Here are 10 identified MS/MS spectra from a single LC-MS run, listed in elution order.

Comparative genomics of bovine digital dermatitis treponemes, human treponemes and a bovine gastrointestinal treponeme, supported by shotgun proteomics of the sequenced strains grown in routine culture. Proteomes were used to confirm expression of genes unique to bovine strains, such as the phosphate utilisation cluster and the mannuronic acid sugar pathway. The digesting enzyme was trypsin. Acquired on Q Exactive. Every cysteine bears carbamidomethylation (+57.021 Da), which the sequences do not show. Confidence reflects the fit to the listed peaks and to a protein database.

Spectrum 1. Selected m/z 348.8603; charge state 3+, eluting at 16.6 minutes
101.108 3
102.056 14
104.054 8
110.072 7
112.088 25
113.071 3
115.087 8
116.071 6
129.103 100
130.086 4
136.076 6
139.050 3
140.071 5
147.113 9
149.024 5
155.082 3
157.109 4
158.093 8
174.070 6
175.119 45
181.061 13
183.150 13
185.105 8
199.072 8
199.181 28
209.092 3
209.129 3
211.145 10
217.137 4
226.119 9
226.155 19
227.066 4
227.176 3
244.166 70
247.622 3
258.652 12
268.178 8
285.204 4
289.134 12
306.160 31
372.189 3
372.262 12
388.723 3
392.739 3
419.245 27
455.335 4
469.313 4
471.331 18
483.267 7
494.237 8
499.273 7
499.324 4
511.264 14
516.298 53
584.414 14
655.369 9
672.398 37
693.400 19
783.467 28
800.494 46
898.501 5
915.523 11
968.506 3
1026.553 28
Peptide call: EDKRPLMR 0.99
Modifications: none
Molecular formula: C43H77N15O13S
Intensity explained: 47%
Protein match: RNA-binding protein KhpB (khpB, A0AAE6M8Q9)
Measured neutral mass: 1043.559 Da
Fragment ions: y4 at 516.30, y6 at 800.49, y1 at 175.12, y5 at 672.40, y2 at 306.16, y6-NH3 at 783.47, y3 at 419.25, imm R-NH3 at 112.09, b4-H2O at 511.26, a1 at 102.06, internal PL-CO at 183.15, y4 2+ at 258.65, y2-NH3 at 289.13, y7 at 915.52, internal PL at 211.15, y5-NH3 at 655.37, y1-NH3 at 158.09, imm M at 104.05, y4-NH3 at 499.27, y7-NH3 at 898.50, internal KR at 285.20, b2-H2O at 227.07, y1-H2O at 157.11, imm K at 101.11

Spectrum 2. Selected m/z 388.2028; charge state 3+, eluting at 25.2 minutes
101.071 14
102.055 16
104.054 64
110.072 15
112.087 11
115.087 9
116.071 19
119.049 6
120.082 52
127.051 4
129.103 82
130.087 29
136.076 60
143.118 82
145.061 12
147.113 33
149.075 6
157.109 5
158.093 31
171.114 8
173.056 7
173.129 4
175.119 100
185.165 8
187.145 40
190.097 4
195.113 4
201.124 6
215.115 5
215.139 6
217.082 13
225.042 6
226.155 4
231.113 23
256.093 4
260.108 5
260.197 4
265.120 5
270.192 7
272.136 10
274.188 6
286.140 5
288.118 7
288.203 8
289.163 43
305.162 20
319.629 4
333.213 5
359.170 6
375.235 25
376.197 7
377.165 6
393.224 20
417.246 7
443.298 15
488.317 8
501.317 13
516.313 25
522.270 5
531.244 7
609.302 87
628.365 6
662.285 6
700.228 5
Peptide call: KGSEEMLVGGR 0.90
Modifications: none
Molecular formula: C47H83N15O17S
Intensity explained: 27%
Protein match: Methyl-accepting chemotaxis protein (FUT82_12410, A0AAE6IUZ8)
Measured neutral mass: 1161.587 Da
Fragment ions: y1 at 175.12, imm M at 104.05, y3 at 289.16, y1-NH3 at 158.09, imm E at 102.06, y5 at 501.32, imm R-NH3 at 112.09, y3-NH3 at 272.14, b5 at 531.24, b6 at 662.29, y1-H2O at 157.11, y2-NH3 at 215.12

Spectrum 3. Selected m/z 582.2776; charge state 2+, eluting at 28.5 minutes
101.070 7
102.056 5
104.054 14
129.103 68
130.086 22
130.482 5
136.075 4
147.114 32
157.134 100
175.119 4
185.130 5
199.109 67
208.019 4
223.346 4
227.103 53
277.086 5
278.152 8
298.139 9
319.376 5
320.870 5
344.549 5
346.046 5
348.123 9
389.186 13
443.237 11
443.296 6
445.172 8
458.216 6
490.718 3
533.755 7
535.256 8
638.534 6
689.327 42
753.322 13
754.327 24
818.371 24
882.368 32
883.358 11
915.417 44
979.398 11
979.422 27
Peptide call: ALPEAM(ox)EQMK 0.99
Modifications: oxidation on M6
Molecular formula: C48H82N12O17S2
Intensity explained: 66%
Protein match: Uncharacterized protein (FUT82_09835, A0A0B7GVI6)
Measured neutral mass: 1162.541 Da
Fragment ions: a2 at 157.13, y1-H2O at 129.10, y8-CH4SO at 915.42, y6-CH4SO at 689.33, y1 at 147.11, y7 at 882.37, y8 at 979.42, y7-CH4SO at 818.37, y1-NH3 at 130.09, imm M at 104.05, y3-NH3 at 389.19, y6 at 753.32, internal EAM(ox) at 348.12, internal PEA at 298.14, internal PEAM(ox) at 445.17, y2 at 278.15, y4 at 535.26, imm Q at 101.07, imm E at 102.06, b2 at 185.13

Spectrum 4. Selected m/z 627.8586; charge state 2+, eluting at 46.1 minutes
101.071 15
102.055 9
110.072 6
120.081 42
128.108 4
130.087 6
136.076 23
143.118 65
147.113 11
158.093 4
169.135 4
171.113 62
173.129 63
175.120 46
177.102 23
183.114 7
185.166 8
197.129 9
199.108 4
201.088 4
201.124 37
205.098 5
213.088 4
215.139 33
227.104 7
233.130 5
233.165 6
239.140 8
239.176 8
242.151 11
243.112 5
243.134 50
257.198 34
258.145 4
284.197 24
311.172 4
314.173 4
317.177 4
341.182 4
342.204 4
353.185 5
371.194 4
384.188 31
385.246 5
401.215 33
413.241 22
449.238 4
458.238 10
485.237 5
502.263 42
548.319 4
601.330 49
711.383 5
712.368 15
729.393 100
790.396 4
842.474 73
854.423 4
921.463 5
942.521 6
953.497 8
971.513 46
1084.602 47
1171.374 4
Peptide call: AVIEIQVTPER 0.99
Modifications: none
Molecular formula: C55H95N15O18
Intensity explained: 77%
Measured neutral mass: 1253.703 Da
Fragment ions: y6 at 729.39, y7 at 842.47, a2 at 143.12, internal VT-CO at 173.13, b2 at 171.11, internal IE at 243.13, y5 at 601.33, y9 at 1084.60, y8 at 971.51, y1 at 175.12, y4 at 502.26, internal VT at 201.12, internal IE-CO at 215.14, y3 at 401.22, y3-NH3 at 384.19, b3 at 284.20, b4 at 413.24, imm Q at 101.07, y6-NH3 at 712.37, internal IQ at 242.15, imm E at 102.06, y8-H2O at 953.50, internal VT-H2O at 183.11, internal PE at 227.10, y6-H2O at 711.38, a4 at 385.25, y4-NH3 at 485.24, internal EIQ-H2O at 353.19, internal EIQ at 371.19, y1-NH3 at 158.09, internal TP at 199.11, internal VIE at 342.20

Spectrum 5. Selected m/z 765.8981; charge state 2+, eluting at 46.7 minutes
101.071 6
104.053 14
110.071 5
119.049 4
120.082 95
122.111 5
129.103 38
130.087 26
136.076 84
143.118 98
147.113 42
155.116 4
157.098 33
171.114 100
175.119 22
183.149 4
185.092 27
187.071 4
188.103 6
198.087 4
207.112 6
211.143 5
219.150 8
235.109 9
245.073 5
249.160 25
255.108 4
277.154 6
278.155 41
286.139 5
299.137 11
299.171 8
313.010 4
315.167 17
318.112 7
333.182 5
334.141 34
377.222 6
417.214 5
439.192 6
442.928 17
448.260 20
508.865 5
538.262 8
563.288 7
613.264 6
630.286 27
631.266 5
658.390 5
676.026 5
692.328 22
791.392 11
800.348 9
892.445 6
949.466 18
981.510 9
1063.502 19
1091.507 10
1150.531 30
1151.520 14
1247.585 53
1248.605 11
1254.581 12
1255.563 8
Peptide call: AVLPSNGTVEDAVMK 0.99
Modifications: none
Molecular formula: C65H111N17O23S
Intensity explained: 55%
Measured neutral mass: 1529.782 Da
Fragment ions: b2 at 171.11, a2 at 143.12, y12 at 1247.59, y1 at 147.11, y2 at 278.16, y1-H2O at 129.10, internal PS-CO at 157.10, y11 at 1150.53, internal PS at 185.09, y1-NH3 at 130.09, y6 at 692.33, y4 at 448.26, y10 at 1063.50, y9 at 949.47, imm M at 104.05, internal PSN at 299.14, y7 at 791.39, y5 at 563.29, y8 at 892.45, y3 at 377.22, internal LP at 211.14, internal DAV at 286.14, internal LP-CO at 183.15, internal DA at 187.07

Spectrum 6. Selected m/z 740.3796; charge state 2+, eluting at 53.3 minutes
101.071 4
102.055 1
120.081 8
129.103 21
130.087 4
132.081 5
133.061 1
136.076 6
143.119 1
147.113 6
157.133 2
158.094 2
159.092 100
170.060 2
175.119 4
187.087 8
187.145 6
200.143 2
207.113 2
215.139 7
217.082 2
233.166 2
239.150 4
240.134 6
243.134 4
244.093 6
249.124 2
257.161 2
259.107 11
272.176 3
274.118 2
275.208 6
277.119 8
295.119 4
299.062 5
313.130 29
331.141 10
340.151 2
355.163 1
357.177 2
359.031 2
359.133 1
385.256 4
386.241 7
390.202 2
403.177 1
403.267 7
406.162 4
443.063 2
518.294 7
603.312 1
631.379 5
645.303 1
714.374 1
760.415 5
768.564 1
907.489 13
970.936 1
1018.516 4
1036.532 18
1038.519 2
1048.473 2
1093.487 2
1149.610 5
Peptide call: GSWLEFEIDQKK 0.99
Modifications: none
Molecular formula: C68H102N16O21
Intensity explained: 78%
Measured neutral mass: 1478.745 Da
Fragment ions: imm W at 159.09, b3-H2O at 313.13, y1-H2O at 129.10, y8 at 1036.53, y7 at 907.49, internal EF-H2O at 259.11, b3 at 331.14, imm F at 120.08, internal EF at 277.12, internal LE-CO at 215.14, y3 at 403.27, y4 at 518.29, y3-NH3 at 386.24, y2 at 275.21, y1 at 147.11, internal DQ at 244.09, y5 at 631.38, y6 at 760.42, y9 at 1149.61, imm Q at 101.07, y1-NH3 at 130.09, y3-H2O at 385.26, y8-H2O at 1018.52, internal LE at 243.13, internal EFE at 406.16, internal SW at 274.12, internal EF-CO at 249.12, internal IDQ at 357.18, internal QK at 257.16, internal LEF at 390.20, imm E at 102.06

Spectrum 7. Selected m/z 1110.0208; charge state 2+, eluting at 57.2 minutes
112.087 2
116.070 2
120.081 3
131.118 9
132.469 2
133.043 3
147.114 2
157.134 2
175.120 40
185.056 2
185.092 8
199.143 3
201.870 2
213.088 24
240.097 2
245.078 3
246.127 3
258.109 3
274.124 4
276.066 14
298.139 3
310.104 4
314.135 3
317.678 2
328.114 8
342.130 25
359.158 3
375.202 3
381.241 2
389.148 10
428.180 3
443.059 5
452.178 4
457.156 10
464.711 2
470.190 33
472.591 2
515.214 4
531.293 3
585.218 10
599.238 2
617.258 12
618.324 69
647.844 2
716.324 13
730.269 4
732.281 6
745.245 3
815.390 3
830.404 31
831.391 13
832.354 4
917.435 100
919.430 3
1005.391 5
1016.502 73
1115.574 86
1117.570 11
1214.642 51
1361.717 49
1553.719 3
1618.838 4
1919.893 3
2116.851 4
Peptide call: LCDPDEQFVVVSPDSGAIDR 0.99
Modifications: only the fixed ones
Molecular formula: C94H147N25O35S
Intensity explained: 85%
Protein match: ribose-phosphate diphosphokinase (prs, A0A0B7GTB7)
Measured neutral mass: 2218.027 Da
Fragment ions: y9 at 917.44, y11 at 1115.57, y10 at 1016.50, y6 at 618.32, y12 at 1214.64, y13 at 1361.72, y1 at 175.12, internal PDEQ at 470.19, y8 at 830.40, internal PDE at 342.13, internal DP at 213.09, internal CD at 276.07, y7-NH3 at 716.32, internal PDEQF at 617.26, internal DPDE at 457.16, b3 at 389.15, internal DPD at 328.11, internal SP at 185.09, b8 at 1005.39, b6 at 730.27, b2 at 274.12, internal QFV at 375.20, imm C(cam) at 133.04, internal DE at 245.08, internal EQ at 258.11, y5 at 531.29, a2 at 246.13, internal VV at 199.14, internal PDSGA at 428.18, imm F at 120.08, imm R-NH3 at 112.09, internal EQ-H2O at 240.10

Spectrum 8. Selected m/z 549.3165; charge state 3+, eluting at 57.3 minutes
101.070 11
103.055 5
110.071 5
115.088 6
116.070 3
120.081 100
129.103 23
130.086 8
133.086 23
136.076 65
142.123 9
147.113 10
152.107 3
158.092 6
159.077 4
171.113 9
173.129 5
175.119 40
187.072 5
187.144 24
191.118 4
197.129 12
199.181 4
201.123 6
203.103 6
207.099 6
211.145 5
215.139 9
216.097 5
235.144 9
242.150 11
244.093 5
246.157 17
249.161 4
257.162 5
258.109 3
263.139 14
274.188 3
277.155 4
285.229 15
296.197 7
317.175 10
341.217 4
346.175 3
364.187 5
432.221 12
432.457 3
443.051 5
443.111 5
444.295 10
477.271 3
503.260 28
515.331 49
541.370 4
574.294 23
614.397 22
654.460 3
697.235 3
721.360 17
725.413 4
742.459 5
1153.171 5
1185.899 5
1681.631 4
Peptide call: ITVYLADQQVAAVVR 0.99
Modifications: none
Molecular formula: C74H124N20O22
Intensity explained: 39%
Protein match: V-type ATP synthase subunit D (FUT82_04625, A0AAE6IT00)
Measured neutral mass: 1644.928 Da
Fragment ions: imm Y at 136.08, y5 at 515.33, y1 at 175.12, a2 at 187.14, y6 at 614.40, b2-H2O at 197.13, internal VAA at 242.15, imm Q at 101.07, y4 at 444.30, b2 at 215.14, b3-H2O at 296.20, y1-NH3 at 158.09, internal TVY at 364.19, y7 at 742.46, y2-NH3 at 257.16, internal VAAV at 341.22, y2 at 274.19, internal TVY-H2O at 346.18, b4 at 477.27

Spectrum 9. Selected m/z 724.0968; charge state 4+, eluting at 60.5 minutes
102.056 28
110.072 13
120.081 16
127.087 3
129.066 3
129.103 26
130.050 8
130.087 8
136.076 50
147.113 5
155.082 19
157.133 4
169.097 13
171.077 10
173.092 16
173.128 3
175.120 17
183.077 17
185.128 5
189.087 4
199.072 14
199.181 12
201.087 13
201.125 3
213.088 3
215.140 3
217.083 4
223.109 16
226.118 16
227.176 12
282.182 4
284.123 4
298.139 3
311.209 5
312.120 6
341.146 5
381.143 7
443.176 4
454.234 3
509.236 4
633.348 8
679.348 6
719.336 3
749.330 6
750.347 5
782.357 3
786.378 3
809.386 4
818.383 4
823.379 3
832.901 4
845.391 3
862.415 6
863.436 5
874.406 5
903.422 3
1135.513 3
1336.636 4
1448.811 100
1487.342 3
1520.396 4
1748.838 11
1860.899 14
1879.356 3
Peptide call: EAESYDGPAIIIAYSHCISHGINM(ox)TK 0.90
Modifications: oxidation on M24
Molecular formula: C125H193N33O42S2
Intensity explained: 40%
Measured neutral mass: 2892.358 Da
Fragment ions: imm Y at 136.08, a1 at 102.06, y1-H2O at 129.10, b2-H2O at 183.08, internal GPA at 226.12, a2 at 173.09, y16 at 1860.90, b2 at 201.09, imm H at 110.07, y1-NH3 at 130.09, b3-H2O at 312.12, y6 at 679.35, y1 at 147.11, internal DGPA at 341.15, y15 2+ at 874.41, internal PAI at 282.18, y12-CH4SO at 1336.64, y4 at 509.24, y13 2+ at 782.36, y8 at 903.42

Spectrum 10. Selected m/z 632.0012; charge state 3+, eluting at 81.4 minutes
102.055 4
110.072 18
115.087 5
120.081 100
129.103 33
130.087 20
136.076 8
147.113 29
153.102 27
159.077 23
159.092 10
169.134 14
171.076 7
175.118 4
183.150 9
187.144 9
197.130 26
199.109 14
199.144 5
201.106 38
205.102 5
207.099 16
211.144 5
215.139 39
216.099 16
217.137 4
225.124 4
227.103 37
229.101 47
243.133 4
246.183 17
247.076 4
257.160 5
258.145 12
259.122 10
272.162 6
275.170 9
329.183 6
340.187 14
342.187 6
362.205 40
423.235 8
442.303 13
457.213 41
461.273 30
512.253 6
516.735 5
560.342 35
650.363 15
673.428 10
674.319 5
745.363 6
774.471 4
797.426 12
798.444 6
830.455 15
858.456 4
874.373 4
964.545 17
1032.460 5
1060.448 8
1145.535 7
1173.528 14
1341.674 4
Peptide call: TGIPMIDMFNTLVVSQK 0.99
Modifications: none
Molecular formula: C84H140N20O25S2
Intensity explained: 42%
Measured neutral mass: 1892.982 Da
Fragment ions: imm F at 120.08, internal PMID at 457.21, y3 at 362.21, y5 at 560.34, y1-H2O at 129.10, y4 at 461.27, y1 at 147.11, b2 at 159.08, y1-NH3 at 130.09, y2-NH3 at 258.15, y6 at 673.43, y2 at 275.17, b3 at 272.16, internal IPM at 342.19, internal NTL at 329.18, y2-H2O at 257.16, y7 at 774.47